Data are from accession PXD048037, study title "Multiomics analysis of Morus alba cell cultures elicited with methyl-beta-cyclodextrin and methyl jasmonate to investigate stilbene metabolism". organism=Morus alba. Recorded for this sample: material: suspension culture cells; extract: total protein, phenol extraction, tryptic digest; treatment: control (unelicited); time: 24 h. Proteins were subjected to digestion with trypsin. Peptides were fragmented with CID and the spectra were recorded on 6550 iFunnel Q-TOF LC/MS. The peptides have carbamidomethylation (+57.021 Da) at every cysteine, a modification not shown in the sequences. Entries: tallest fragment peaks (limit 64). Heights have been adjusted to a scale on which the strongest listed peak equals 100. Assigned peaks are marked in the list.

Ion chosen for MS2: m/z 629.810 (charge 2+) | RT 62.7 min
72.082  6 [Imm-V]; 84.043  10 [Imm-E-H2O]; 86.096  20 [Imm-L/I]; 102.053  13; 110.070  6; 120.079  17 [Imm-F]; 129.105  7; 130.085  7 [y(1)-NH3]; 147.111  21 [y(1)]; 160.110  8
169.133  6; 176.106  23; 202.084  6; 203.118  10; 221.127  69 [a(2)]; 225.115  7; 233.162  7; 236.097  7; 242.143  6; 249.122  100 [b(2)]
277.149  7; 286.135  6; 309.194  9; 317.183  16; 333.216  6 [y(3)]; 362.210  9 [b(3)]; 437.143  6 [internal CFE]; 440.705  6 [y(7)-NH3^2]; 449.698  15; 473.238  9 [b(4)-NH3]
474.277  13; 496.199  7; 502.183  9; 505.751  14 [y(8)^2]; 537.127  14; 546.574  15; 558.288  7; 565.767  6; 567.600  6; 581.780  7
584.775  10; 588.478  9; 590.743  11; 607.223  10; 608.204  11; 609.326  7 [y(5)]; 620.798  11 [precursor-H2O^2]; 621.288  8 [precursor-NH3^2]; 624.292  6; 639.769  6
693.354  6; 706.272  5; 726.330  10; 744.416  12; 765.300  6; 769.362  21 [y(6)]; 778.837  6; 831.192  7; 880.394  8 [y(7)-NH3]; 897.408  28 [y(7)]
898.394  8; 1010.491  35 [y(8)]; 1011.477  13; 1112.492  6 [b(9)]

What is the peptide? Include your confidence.
TFLQCFESVK
How sure: confident
Alternative assignments: none in contention

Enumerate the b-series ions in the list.
b2, b3 and b9.

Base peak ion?
m/z 249.122 is identified as b(2), representing the first 2 residues (TF), charge 1+.

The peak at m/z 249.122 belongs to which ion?
Peak at m/z 249.122, assigned b(2): the first 2 residues (TF), charge 1+.